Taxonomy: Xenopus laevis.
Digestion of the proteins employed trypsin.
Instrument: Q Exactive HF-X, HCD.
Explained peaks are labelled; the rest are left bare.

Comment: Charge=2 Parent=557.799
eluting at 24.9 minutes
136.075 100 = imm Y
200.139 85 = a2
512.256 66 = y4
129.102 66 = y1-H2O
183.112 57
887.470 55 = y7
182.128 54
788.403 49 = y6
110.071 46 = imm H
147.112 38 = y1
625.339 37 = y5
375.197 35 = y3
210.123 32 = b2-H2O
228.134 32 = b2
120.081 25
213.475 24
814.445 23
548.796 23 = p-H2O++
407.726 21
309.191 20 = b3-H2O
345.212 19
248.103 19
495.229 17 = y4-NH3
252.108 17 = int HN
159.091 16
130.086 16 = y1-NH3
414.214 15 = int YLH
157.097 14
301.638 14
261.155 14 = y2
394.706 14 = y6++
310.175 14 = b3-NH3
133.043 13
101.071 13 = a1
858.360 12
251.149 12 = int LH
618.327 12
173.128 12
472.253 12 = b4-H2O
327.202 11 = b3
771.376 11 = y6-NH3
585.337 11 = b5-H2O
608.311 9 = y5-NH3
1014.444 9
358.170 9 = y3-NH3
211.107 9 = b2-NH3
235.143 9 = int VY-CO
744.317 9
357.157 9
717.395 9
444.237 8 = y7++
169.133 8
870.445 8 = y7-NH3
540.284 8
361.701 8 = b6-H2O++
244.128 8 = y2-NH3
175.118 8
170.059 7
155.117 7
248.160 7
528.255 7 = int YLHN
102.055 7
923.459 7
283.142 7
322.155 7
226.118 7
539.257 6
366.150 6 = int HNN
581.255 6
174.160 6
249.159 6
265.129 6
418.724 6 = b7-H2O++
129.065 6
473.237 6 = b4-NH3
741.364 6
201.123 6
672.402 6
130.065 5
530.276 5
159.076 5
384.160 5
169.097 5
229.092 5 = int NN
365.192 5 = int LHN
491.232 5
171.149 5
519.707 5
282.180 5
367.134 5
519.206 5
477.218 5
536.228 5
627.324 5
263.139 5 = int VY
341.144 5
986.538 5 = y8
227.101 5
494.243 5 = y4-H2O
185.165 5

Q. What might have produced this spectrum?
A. {"QVVYLHNNK": "probable"}

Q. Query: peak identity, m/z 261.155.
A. The annotation at m/z 261.155 is y2, which stands for the last 2 residues (NK), charge 1+.